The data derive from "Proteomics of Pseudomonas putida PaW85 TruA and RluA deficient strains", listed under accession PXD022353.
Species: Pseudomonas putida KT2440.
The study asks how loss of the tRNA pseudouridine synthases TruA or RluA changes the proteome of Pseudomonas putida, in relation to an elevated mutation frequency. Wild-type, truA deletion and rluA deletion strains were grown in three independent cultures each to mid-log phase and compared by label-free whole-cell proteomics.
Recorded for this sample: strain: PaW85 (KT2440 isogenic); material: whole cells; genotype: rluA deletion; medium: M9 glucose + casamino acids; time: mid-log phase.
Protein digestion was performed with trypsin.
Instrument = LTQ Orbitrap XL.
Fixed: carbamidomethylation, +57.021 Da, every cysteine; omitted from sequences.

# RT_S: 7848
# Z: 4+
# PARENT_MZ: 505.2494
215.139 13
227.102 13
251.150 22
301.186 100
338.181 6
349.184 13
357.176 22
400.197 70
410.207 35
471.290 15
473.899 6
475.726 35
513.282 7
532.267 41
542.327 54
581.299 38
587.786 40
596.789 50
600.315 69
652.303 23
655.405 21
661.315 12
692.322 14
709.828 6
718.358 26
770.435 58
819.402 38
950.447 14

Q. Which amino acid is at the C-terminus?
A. Lysine [K].

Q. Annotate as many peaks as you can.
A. internal PE 227.102, internal HL 251.150, internal HLS 338.181, b6++ 349.184, b3 400.197, y6++ 410.207, y7++ 475.726, b4 513.282, y8++ 532.267, y4 581.299, y9-H2O++ 587.786, y9++ 596.789, b5 600.315, y10-H2O++ 652.303, y10++ 661.315, y11++ 709.828, y5 718.358, y6 819.402, y7 950.447

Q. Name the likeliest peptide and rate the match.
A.
* YVHLSPEELMTHYRDK, almost certain, 99%

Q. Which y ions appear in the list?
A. y4, y5, y6, y7, y8, y9, y10 and y11.

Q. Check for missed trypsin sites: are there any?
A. 1 altogether: after R14.

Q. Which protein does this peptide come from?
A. Biosynthetic arginine decarboxylase (speA, Q88QC7), residues 592 to 607.